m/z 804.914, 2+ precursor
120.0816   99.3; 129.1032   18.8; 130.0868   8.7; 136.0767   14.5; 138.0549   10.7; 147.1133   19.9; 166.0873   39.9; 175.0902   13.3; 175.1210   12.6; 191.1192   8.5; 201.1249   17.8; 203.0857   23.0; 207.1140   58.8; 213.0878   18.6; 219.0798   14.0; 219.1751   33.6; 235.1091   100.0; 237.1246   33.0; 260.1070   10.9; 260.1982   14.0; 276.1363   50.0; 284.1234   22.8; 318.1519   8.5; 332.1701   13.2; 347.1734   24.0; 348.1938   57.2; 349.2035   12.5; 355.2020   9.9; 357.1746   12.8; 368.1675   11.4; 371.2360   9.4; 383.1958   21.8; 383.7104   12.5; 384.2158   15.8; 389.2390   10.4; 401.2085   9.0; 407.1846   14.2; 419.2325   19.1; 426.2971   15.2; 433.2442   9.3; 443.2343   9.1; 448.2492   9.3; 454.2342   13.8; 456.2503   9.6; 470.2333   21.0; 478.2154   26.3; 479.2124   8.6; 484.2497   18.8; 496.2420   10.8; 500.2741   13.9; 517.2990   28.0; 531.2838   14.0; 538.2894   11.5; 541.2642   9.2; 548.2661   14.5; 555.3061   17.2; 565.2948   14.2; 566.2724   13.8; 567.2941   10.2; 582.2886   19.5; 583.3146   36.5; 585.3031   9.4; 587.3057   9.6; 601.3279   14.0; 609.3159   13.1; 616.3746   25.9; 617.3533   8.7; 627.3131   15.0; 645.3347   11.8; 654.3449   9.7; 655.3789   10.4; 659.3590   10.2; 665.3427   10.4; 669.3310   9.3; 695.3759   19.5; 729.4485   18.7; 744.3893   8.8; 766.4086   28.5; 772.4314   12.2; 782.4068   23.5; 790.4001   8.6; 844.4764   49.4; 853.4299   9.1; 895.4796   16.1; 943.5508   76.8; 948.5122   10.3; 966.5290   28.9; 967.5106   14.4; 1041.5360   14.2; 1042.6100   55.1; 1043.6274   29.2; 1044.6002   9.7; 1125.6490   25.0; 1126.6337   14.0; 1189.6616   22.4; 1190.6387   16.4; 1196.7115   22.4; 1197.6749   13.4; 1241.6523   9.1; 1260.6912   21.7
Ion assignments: 120.08 -> imm(F); 166.09 -> y1; 583.31 -> b6; 237.12 -> y2; 966.53 -> b10; 478.22 -> y4-18; 782.41 -> b8; 484.25 -> b5; 201.12 -> b2; 895.48 -> b9; 565.29 -> b6-18; 368.17 -> y3; 948.51 -> b10-18; 654.34 -> b7; 456.25 -> a5; 1241.65 -> b12
Best match: LSPDAVAQLAFQMAF
Match probability: 99%
Modifications: none
Molecular formula: C74H113N17O21S
Calculated mass: 1607.8018 Da
Explained intensity: 20%
Cleavages seen: 10 of 14
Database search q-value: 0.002
Observed mass: 1607.813 Da
Specificity: one end was not made by the enzyme

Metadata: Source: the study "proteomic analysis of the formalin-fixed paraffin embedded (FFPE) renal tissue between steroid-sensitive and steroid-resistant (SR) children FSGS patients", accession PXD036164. Sampled organism(s): Homo sapiens. Sample conditions: material: kidney biopsy, formalin-fixed paraffin-embedded; clinical group: focal segmental glomerulosclerosis (children). The proteins had been digested by trypsin. Measured on Q Exactive HF (HCD).